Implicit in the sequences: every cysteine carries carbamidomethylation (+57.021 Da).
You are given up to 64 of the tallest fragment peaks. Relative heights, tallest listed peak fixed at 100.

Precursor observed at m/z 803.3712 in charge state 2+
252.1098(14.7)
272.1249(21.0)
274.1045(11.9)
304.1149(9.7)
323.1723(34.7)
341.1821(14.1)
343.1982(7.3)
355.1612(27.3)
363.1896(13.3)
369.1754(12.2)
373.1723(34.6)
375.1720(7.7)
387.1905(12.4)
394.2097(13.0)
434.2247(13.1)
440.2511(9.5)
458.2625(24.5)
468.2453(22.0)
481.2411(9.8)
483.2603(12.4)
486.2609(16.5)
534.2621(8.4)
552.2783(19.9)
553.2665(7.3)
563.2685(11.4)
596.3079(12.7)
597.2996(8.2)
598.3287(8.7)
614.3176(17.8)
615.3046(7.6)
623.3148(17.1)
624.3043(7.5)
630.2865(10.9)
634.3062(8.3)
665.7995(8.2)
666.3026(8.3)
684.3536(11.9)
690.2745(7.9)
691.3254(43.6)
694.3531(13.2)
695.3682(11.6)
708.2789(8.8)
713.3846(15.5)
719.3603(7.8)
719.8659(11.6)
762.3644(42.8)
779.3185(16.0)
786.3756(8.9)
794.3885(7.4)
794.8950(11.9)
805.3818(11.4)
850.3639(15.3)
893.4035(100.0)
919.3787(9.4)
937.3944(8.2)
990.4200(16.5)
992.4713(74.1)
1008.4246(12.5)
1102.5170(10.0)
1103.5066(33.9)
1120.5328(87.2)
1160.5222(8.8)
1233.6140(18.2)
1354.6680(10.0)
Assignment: GFSTDEAAASAPAATAAP [fairly high, 90%]
Mods: none
Theoretical neutral mass: 1604.7318 Da
Backbone bonds with an ion: 5 of 17
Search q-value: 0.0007
Source protein: Uncharacterized protein (MXAN_2454, Q1D9J9)
Protein positions: 111-128
Precursor neutral mass: 1604.728 Da
Termini: one end was not made by the enzyme
Annotated peaks:
y7 598.3287
b7 708.2789
b8 779.3185
b9 850.3639
b10 937.3944
b11 1008.4246
y4-H2O 341.1821
y6-H2O 483.2603
b4-H2O 375.1720
b7-H2O 690.2745
b10-H2O 919.3787
b11-H2O 990.4200

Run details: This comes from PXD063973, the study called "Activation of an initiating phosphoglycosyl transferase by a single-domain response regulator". The material is from Myxococcus xanthus DK 1622. The sample: strain: DK1622 background; material: cells. Enzyme used for proteolysis: trypsin. Instrument used: Orbitrap Exploris 480. Fragmentation used: HCD.